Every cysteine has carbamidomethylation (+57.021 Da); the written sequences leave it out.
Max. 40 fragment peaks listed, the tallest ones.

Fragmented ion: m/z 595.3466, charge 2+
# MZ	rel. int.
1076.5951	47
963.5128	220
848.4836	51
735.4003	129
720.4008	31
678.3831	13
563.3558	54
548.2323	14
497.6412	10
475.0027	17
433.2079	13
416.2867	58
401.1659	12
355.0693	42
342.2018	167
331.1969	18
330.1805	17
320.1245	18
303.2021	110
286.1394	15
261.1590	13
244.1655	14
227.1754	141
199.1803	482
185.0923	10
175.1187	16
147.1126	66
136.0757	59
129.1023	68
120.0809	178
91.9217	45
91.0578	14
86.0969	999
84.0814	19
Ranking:
1) LLDLGDFIGVK, weak, 50%
2) LLDIGDFIGVK, weak, 50%
The sequence fits with Ile and with Leu.
Fragment matches (best match): y1 (147.1126) | y3 (303.2021) | y4 (416.2867) | y5 (563.3558) | y6 (678.3831) | y7 (735.4003) | y8 (848.4836) | y9 (963.5128) | y10 (1076.5951) | b2 (227.1754) | b3 (342.2018) | y1-H2O (129.1023) | a2 (199.1803) | internal-FI (261.1590) | internal-DLG (286.1394) | internal-GDF (320.1245) | internal-DLGD (401.1659) | internal-LGDF (433.2079) | K-NH3 immonium (84.0814) | L/I immonium (86.0969) | F immonium (120.0809)

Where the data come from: Proteins were digested with trypsin. The measurements were made on Q Exactive HF.